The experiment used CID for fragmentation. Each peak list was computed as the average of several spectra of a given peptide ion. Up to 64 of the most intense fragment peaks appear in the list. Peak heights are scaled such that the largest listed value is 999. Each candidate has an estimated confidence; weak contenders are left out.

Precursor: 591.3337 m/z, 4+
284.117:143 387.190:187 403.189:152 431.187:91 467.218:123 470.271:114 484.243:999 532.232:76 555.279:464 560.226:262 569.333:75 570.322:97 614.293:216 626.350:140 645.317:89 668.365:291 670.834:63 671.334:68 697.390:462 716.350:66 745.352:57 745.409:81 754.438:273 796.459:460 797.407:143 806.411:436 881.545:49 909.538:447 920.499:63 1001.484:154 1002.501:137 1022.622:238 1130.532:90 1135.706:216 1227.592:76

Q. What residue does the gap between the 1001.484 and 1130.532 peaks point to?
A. Peak-to-peak difference 129.048; matches glutamate (E), residue mass 129.043.

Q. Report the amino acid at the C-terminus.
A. R (arginine).

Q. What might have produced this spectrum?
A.
- KGGLNVGAVLILPEGFELAPPDR	99%

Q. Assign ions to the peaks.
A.
284.117 → PEG internal
387.190 → y_3
431.187 → PEGF internal
467.218 → y_4-17
470.271 → b_5
484.243 → y_4
555.279 → y_5
560.226 → PEGFE internal
569.333 → b_6
614.293 → y_11^2
626.350 → b_7
668.365 → y_6
670.834 → y_12^2
671.334 → y_12^2 isotope
697.390 → b_8
796.459 → b_9
797.407 → y_7
881.545 → a_10
909.538 → b_10
1001.484 → y_9
1002.501 → y_9 isotope
1022.622 → b_11
1130.532 → y_10
1135.706 → b_12
1227.592 → y_11

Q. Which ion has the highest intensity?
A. m/z 484.243 corresponds to y_4, i.e. the last 4 residues (PPDR), charge 1+.